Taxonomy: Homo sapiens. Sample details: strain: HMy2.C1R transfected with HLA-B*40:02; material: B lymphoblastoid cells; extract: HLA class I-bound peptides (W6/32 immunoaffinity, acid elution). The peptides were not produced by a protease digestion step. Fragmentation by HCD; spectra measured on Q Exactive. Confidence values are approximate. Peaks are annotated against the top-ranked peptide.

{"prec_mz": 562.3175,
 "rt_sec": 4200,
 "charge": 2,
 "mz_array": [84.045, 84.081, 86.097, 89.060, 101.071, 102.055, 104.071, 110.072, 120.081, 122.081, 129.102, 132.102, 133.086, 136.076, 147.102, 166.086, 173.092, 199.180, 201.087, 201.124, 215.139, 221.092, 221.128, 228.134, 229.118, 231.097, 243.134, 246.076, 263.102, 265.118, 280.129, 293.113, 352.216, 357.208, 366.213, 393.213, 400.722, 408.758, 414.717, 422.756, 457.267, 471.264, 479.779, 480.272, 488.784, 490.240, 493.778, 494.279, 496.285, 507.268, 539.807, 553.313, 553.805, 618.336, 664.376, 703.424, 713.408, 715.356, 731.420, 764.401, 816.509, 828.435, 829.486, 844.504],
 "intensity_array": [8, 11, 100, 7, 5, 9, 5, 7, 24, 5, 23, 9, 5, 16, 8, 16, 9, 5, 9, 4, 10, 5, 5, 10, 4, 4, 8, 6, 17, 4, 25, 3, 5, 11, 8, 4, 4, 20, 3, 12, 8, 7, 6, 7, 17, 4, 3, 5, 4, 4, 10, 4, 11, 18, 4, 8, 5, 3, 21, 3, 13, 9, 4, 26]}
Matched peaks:
| m/z | ion |
|---|---|
| 166.09 | y(1) +F |
| 280.13 | y(2) +N |
| 393.21 | y(3) +I |
| 490.24 | b(4) |
| 618.34 | b(5) +K |
| 731.42 | b(6) +I |
| 366.21 | b(6)++ |
| 844.50 | b(7) +I |
| 422.76 | b(7)++ |
| 479.78 | b(8)++ +N |
| 263.10 | y(2)-NH3 |
| 713.41 | b(6)-H2O |
| 357.21 | b(6)-H2O++ |
| 471.26 | b(8)-NH3++ |
| 703.42 | a(6) |
| 816.51 | a(7) |
| 553.31 | parent-H2O++ |
| 553.81 | parent-NH3++ |
| 228.13 | internal IN |
| 84.05 | imm(E-H2O) |
| 84.08 | imm(K-NH3) |
| 86.10 | imm(L/I) |
| 102.06 | imm(E) |
| 120.08 | imm(F) |
Sequence: REFGKIINF
Estimated confidence: secure, 99%
Molecular formula: C53H82N14O13; Bonds covered: 5 of 8; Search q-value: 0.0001; Protein: Intermembrane lipid transfer protein VPS13A (VPS13A, Q96RL7); Position in protein: 3143-3151; Observed mass: 1122.620 Da